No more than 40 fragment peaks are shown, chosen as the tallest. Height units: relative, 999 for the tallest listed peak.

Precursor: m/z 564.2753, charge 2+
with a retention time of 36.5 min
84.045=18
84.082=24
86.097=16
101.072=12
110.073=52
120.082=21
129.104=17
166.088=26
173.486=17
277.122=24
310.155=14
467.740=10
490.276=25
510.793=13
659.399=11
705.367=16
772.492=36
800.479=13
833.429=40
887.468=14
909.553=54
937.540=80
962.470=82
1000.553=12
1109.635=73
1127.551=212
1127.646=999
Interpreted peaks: 166.088 y1+; 490.276 b4+; 705.367 b6+; 833.429 b7+; 962.470 b8+; 277.122 y2-H2O+; 1127.551 precursor+; 84.045 imm(E-H2O); 84.082 imm(K-NH3); 86.097 imm(L/I); 101.072 imm(Q); 120.082 imm(F)
Possible sequences:
1. KM[Oxidation]TISQQEF - 90%
Mods: oxidation on M2; Formula: C48H78N12O17S; Monoisotopic mass: 1126.5329 Da; Share of listed intensity explained: 27%; Bond coverage: 4 of 8; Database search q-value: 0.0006

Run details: Origin (species): Homo sapiens. Recorded for this sample: run type: fraction series; strain: SK-N-MC expressing HLA-A*02:01; material: cells; health: Ewing sarcoma; treatment: untreated; extract: HLA class I peptides (bb7.2 immunoprecipitation); fraction: 7. No protease was added before measurement. The mass spectrometer was Orbitrap Fusion.